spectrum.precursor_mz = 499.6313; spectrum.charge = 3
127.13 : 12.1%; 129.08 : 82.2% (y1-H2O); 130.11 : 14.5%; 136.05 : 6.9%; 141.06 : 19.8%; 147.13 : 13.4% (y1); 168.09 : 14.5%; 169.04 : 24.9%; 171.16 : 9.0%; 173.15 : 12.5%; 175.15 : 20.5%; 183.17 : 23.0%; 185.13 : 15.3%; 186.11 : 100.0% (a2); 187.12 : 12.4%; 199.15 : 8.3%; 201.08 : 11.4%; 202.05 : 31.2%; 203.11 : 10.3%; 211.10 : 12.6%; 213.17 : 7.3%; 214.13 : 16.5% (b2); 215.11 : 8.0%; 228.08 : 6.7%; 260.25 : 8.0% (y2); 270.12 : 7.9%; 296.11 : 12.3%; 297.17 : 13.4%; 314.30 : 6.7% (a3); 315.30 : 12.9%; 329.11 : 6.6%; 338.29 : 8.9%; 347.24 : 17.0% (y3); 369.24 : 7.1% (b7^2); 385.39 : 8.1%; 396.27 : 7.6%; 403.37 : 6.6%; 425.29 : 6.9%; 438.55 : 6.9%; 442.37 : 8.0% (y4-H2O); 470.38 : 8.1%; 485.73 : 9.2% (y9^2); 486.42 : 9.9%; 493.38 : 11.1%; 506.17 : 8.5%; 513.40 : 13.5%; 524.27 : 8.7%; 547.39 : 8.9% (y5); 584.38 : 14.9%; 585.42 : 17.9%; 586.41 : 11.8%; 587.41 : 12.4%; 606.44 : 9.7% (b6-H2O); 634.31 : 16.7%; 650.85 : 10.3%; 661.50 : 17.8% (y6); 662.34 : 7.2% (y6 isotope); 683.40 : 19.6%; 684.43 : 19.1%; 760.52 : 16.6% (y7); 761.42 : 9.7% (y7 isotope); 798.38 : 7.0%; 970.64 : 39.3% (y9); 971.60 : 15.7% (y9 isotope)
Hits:
- NVQGKPIVNSISLK	0.99
Mods: none
Chemical formula: C66H117N19O20
Calculated monoisotopic mass: 1495.8722 Da
Cleavages seen: 8 of 13
Protein's organism: Mycolicibacterium smegmatis
Order not fixed by the main ion series: N1-V2, Q3-K5, P6-I7, S10-I11

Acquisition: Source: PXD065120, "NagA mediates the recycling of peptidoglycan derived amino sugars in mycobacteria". Species sampled: Mycolicibacterium smegmatis. Sample details: material: whole cells; medium: Middlebrook 7H9; time: mid-exponential phase (OD600 0.8); genotype: wild type. The protease here was trypsin. The instrument in this experiment was Orbitrap Fusion. Fragment m/z values are accurate only to about 0.5.